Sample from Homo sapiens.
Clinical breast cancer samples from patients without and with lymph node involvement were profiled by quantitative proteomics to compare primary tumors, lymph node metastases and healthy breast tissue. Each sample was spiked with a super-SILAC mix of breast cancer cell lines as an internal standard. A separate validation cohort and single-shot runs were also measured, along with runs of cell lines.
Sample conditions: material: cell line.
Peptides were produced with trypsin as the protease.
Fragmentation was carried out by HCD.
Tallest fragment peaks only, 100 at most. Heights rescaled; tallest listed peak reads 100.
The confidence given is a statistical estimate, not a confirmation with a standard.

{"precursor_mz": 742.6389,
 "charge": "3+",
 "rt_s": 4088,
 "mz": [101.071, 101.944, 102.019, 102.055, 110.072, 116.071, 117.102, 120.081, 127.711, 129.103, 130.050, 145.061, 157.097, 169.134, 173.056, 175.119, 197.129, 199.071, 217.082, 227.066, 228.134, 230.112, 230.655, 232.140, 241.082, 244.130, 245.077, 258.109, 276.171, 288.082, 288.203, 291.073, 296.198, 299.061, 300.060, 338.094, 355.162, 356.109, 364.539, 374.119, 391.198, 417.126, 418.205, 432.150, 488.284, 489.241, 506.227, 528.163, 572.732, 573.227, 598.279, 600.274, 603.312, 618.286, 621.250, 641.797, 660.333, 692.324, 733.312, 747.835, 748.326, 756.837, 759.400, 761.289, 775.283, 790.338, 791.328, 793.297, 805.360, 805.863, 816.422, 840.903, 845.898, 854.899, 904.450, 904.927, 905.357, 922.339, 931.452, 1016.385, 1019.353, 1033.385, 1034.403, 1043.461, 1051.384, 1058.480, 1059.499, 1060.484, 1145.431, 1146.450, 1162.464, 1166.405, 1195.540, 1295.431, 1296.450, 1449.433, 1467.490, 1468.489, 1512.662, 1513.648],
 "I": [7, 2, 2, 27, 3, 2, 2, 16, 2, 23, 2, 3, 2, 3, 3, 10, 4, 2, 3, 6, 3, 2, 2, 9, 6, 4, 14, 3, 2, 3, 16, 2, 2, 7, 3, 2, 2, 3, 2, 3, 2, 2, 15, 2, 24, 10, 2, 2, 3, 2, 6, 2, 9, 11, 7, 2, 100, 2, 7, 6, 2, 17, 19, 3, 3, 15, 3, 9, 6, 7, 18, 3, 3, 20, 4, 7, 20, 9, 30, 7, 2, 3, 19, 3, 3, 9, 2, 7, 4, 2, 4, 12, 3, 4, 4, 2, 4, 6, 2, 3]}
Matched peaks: 660.333 (y6) | 931.452 (y9) | 102.055 (immonium E) | 488.284 (y4) | 129.103 (internal-GV-28) | 759.400 (y7) | 816.422 (y8) | 120.081 (immonium F) | 288.203 (y2) | 245.077 (internal-DE) | 1166.405 (b10) | 175.119 (y1) | 922.339 (b8) | 793.297 (b7) | 603.312 (y5) | 1060.484 (y10) | 621.250 (b5) | 227.066 (internal-DE-18) | 1468.489 (b13 M+1) | 1467.490 (b13) | 244.130 (internal-KD) | 1051.384 (b9) | 145.061 (internal-DG-28) | 288.082 (internal-DDG) | 217.082 (internal-DE-28) | 356.109 (internal-DEE-18) | 173.056 (internal-DG) | 374.119 (internal-DEE) | 1043.461 (y10-17) | 775.283 (b7-18) | 1033.385 (b9-18) | 417.126 (internal-DGDE) | 506.227 (b4) | 391.198 (b3) | 157.097 (internal-GV) | 276.171 (b2)
Ranking:
1. FKDDDGDEEDEN[Deamidated]GVGDAELR (confident, 99%)
Modifications: deamidation on N12
Chemical formula: C89H132N24O43
Precursor mass error: +3.1 ppm
Bonds covered: 16 of 19
Neutral mass: 2224.895 Da
Order not fixed by the main ion series: F1-K2, G6-D7, A17-E18